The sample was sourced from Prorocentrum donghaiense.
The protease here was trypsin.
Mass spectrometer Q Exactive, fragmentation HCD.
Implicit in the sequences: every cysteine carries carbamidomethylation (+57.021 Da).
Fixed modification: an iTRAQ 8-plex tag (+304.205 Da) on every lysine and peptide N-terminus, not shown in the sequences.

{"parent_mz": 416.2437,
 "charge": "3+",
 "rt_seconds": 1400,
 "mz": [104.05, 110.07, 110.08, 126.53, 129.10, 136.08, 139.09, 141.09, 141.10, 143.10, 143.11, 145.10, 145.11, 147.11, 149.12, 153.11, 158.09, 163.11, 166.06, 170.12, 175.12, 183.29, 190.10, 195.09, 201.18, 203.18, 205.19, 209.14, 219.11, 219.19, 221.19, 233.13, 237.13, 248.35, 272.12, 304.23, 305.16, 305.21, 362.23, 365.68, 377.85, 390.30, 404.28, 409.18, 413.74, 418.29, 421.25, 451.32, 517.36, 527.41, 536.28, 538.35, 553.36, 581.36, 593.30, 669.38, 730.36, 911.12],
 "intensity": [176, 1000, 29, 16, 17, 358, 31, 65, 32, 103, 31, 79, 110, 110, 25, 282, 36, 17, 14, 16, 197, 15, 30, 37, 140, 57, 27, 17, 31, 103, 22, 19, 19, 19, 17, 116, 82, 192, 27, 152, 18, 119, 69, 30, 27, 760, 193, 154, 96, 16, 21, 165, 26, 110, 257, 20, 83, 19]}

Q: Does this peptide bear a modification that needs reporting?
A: Modifications to report: none.

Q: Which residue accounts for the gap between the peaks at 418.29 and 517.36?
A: Spacing 99.07 -> valine (V), residue mass 99.07.

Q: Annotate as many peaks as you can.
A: imm. H (110.07); b1 (418.29); y5 (593.30); y1 (175.12); y3 (421.25); intact tag (305.21); y6^2+ (365.68); a1 (390.30); b2 (517.36); y6 (730.36); y2-NH3 (305.16); internal HG (195.09); y1-NH3 (158.09); internal VHGD (409.18); b5^2+ (413.74); y4 (536.28); internal VH (237.13); internal GDV (272.12); internal VH-CO (209.14)

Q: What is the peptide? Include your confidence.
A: LVHGDVFR - confident

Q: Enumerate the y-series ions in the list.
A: y1, y3, y4, y5 and y6.

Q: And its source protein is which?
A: Transmembrane 9 superfamily member (PCOR1329_LOCUS76586, A0ABN9XLF5, Prorocentrum cordatum), residues 422 to 429; it is shared, with other genes numbering 2.

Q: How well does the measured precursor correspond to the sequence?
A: Calculated m/z 416.2452 implies an error of -3.5 ppm.

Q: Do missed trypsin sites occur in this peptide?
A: Zero missed sites.